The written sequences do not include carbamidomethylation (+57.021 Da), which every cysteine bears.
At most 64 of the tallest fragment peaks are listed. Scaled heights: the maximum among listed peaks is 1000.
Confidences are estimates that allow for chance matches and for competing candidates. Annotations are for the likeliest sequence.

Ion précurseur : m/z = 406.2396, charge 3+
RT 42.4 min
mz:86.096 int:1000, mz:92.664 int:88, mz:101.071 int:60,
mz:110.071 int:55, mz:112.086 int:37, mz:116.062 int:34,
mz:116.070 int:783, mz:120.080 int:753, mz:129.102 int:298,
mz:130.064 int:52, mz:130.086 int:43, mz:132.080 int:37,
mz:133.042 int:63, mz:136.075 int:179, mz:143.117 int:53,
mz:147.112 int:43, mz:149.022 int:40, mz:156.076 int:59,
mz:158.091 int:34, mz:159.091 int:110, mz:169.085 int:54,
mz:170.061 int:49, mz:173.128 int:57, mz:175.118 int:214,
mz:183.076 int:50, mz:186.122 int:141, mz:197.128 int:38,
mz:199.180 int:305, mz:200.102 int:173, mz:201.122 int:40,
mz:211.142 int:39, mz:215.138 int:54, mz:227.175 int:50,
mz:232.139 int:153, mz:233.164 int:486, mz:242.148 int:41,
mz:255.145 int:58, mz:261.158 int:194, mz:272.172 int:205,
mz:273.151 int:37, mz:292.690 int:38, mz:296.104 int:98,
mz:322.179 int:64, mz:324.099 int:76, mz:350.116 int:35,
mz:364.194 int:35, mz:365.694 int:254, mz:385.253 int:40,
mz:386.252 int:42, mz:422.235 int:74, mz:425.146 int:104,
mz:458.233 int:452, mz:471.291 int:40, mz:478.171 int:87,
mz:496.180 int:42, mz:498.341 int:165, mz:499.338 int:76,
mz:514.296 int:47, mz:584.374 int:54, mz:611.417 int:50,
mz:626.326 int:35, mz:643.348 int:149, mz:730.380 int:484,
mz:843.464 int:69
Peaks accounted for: none
Peptide matches: none found

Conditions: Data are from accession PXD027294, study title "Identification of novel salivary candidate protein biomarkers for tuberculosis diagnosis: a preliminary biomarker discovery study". The sample was prepared from Homo sapiens. Conditions of this sample: material: saliva. The enzyme used for digestion was trypsin. The instrument in this experiment was Q Exactive; ions were fragmented by HCD.